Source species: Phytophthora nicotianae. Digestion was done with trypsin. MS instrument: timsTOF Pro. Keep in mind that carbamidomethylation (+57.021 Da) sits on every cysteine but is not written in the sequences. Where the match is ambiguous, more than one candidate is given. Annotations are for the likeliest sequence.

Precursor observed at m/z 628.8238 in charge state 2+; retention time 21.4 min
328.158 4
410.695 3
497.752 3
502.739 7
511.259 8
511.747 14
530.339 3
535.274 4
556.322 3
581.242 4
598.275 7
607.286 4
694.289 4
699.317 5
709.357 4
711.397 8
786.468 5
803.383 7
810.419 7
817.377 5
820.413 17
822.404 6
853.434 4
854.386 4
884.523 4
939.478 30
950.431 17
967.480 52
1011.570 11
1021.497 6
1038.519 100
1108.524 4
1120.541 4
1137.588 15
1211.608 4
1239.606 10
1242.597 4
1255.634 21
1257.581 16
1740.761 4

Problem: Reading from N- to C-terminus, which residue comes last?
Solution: It is threonine (T).

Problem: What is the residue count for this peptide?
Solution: Length: 11 residues.

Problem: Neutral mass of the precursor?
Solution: 1255.633 Da, which is the difference m/z − 1.00728 multiplied by 2.

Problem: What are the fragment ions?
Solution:
820.413 b7
967.480 b8 +F
1038.519 b9 +A
1137.588 b10 +V
803.383 b7-NH3
1021.497 b9-NH3

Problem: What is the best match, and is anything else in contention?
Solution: {"NNVLHQNFAVT": "high"}

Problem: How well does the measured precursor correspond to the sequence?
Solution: Against the calculated m/z of 628.8227, the error is +1.7 ppm.